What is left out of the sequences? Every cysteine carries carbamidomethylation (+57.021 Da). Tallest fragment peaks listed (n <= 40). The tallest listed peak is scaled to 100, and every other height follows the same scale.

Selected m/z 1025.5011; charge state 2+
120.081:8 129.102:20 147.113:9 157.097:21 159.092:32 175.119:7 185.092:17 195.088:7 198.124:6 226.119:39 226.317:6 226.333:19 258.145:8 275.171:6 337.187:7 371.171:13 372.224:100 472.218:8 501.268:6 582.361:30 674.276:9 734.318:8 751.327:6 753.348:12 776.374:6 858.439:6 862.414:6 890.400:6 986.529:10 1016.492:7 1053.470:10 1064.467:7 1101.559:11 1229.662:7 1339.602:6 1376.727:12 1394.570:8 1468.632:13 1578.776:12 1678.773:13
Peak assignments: y(1) (147.113), y(2) (275.171), y(3) (372.224), y(5) (582.361), y(8) (986.529), y(9) (1101.559), y(10) (1229.662), y(11) (1376.727), y(13) (1578.776), b(2) (185.092), b(3) (371.171), b(4) (472.218), b(6) (674.276), b(9) (1064.467), b(11) (1339.602), b(12) (1468.632), b(14) (1678.773), y(1)-H2O (129.102), y(2)-NH3 (258.145), a(2) (157.097), prec-H2O^2 (1016.492), PQ-CO internal (198.124), PQ internal (226.119), PWTSDF internal (734.318), immonium F (120.081), immonium W (159.092)
Suggested sequence: SPWTSDFKDFQEPLPQK
Probability: 99%
Chemical formula: C95H136N22O29 | Precursor mass error: +1.6 ppm | Intensity explained: 79% | Neutral mass: 2048.988 Da | Residues the ladder does not order: S1-P2, S5-D6, F10-Q11, P13-L14

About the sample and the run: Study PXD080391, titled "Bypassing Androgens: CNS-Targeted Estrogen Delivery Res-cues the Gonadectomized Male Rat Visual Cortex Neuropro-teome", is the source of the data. Sample: Rattus norvegicus. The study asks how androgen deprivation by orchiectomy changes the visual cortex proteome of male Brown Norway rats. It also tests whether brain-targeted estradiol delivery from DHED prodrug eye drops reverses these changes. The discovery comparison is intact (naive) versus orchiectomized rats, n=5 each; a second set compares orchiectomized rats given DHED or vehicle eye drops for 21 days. Conditions of this sample: strain: Brown Norway; material: visual cortex; treatment: orchiectomy. The enzyme used for digestion was trypsin. Note that the instrument was Orbitrap Exploris 480.